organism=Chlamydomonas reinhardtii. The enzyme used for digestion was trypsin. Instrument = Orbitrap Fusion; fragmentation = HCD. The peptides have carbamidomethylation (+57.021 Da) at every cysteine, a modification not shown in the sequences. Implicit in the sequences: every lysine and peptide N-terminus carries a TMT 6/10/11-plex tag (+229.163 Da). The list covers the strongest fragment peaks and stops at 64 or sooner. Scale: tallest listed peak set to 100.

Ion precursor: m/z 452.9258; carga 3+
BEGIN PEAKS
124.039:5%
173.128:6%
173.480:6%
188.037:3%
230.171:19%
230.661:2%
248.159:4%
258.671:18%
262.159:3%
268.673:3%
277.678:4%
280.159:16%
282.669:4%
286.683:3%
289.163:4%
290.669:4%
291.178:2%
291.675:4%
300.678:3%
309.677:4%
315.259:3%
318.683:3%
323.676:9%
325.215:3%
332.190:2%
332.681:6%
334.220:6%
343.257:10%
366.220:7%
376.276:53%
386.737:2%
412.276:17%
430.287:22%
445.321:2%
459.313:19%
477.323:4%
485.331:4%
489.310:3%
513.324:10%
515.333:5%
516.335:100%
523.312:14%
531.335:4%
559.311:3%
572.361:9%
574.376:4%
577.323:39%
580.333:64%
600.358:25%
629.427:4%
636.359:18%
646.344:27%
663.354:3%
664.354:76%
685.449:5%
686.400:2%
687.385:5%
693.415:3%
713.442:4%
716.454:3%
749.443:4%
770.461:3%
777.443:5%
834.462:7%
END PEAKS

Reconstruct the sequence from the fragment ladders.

Precursor neutral mass is 1355.756 Da (m/z 452.9258, charge state 3+).

Reading from the C-terminal end, the y series starts at water plus a proton (19.018):
y1 376.276: +357.258 = K(+229.16)
y2 523.312: +147.036 = M(+15.99)
y3 580.333: +57.021 = G
y4 693.415: +113.082 = L/I
Mass difference, last y ion to MH+: 663.35 = residues not identified by this step

With a proton (1.007) as the starting point, the b ladder from the N-terminus reads:
b1 343.257: +342.250 = L/I with the terminal +229.16
b2 430.287: +87.030 = S
b3 577.323: +147.036 = M(+15.99)
b4 664.354: +87.031 = S
b5 777.443: +113.089 = L/I
b6 834.462: +57.019 = G
MH+ - H2O - last b ion: 504.29 = a gap, perhaps K(+229.16) + M(+15.99)

The sequence assigned to this spectrum is LSM(ox)SLGM(ox)K, and its computed mass is 1355.756 Da. Note that the steps do not separate L from I.

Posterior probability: 99%
What each peak is: 230.17 [whole tag] | 258.67 [y3-CH4SO++] | 262.16 [y2++] | 290.67 [y3++] | 315.26 [a1] | 343.26 [b1] | 376.28 [y1] | 412.28 [b2-H2O] | 430.29 [b2] | 459.31 [y2-CH4SO] | 513.32 [b3-CH4SO] | 516.34 [y3-CH4SO] | 523.31 [y2] | 559.31 [b3-H2O] | 577.32 [b3] | 580.33 [y3] | 600.36 [b4-CH4SO] | 636.36 [a4] | 646.34 [b4-H2O] | 664.35 [b4] | 693.42 [y4] | 713.44 [b5-CH4SO] | 716.45 [y5-CH4SO] | 749.44 [a5] | 770.46 [b6-CH4SO] | 777.44 [b5] | 834.46 [b6]